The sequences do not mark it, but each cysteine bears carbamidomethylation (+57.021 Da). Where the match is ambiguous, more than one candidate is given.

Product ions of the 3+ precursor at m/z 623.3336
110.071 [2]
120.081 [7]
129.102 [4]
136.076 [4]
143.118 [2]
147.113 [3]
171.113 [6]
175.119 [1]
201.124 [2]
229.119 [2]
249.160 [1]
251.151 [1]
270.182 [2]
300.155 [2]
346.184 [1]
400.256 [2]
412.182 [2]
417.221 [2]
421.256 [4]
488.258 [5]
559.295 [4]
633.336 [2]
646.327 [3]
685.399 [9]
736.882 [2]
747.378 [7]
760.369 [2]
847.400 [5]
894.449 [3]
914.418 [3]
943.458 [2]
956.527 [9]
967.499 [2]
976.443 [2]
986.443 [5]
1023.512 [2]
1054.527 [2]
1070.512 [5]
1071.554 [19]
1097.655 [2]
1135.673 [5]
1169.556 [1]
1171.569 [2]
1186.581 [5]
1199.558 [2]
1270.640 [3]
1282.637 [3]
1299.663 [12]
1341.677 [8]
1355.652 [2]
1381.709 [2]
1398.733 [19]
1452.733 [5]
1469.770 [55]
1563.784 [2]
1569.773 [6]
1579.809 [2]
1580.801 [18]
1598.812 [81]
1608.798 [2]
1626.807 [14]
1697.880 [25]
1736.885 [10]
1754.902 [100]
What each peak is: 147.113 is y1, 400.256 is y4, 685.399 is y6, 956.527 is y8, 1071.554 is y9, 1186.581 is y10, 1299.663 is y11, 1398.733 is y12, 1469.770 is y13, 1598.812 is y14, 1697.880 is y15, 1754.902 is y16, 171.113 is b2, 270.182 is b3, 129.102 is y1-H2O, 1054.527 is y9-NH3, 1169.556 is y10-NH3, 1282.637 is y11-NH3, 1381.709 is y12-NH3, 1452.733 is y13-NH3, 1580.801 is y14-H2O, 1736.885 is y16-H2O, 894.449 is b9-H2O, 143.118 is a2, 201.124 is VE-CO internal, 229.119 is VE internal, 300.155 is VEA internal
Proposed peptide: LGVEAVLDDRDERPGVK, probability 0.99
Modified residues: none
Molecular formula: C79H134N24O28
Calculated monoisotopic mass: 1866.9799 Da
Error: -0.5 ppm
Matched intensity: 76%
Bonds covered: 12 of 16
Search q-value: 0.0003
Neutral mass: 1866.979 Da
Residues the ladder does not order: R10-D11, E12-R13, P14-V16

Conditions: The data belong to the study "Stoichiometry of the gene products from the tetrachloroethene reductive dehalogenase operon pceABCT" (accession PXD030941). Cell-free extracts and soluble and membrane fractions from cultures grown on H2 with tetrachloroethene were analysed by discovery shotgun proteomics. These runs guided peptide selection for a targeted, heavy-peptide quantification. Enzyme used for proteolysis: trypsin. Acquisition instrument: Orbitrap Exploris 480.